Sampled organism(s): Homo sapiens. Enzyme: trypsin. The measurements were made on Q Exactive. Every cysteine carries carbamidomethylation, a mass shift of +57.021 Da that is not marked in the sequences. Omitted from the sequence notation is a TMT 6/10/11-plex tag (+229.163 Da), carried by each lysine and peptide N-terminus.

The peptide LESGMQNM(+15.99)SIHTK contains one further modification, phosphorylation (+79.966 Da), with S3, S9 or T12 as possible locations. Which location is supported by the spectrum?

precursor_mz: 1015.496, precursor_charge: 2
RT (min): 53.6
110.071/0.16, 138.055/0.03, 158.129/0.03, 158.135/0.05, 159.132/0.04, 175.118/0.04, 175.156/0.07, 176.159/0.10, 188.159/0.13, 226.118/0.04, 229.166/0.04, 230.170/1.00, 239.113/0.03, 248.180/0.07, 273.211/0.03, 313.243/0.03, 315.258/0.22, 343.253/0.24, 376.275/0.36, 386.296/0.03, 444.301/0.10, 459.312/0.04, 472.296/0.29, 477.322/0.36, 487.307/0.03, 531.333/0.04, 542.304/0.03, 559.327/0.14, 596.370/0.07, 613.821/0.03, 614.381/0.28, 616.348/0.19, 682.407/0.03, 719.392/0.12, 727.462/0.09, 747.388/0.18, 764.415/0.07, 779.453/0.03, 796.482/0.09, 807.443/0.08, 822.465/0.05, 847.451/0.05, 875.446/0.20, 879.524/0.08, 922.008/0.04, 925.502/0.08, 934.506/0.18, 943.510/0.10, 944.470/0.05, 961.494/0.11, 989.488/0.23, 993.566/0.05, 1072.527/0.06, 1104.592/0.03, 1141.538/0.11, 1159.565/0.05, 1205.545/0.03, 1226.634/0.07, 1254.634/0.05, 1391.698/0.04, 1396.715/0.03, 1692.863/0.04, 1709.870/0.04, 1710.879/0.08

Ion evidence (y2+ at 477.322, y3+ at 614.381 and y4+ at 727.462) fits S9, not T12. Looking at b4+ at 616.348, b6+ at 875.446 and b7+ at 989.488, the match is with S9, not with S3. site: S9 | peptide: LESGMQNM(+15.99)S(+79.97)IHTK.

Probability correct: 99%
Peak annotations: [(376.275, "y1+"), (477.322, "y2+"), (614.381, "y3+"), (727.462, "y4+"), (343.253, "b1+"), (472.296, "b2+"), (559.327, "b3+"), (616.348, "b4+"), (747.388, "b5+"), (875.446, "b6+"), (989.488, "b7+"), (459.312, "y2-H2O+"), (596.370, "y3-H2O+"), (796.482, "y5-H3PO4+"), (1072.527, "b8-CH4SO+"), (1205.545, "b9-H3PO4+"), (315.258, "a1+"), (444.301, "a2+"), (531.333, "a3+"), (719.392, "a5+"), (847.451, "a6+"), (961.494, "a7+"), (239.113, "HT internal"), (110.071, "Imm-H"), (230.170, "cleaved tag")]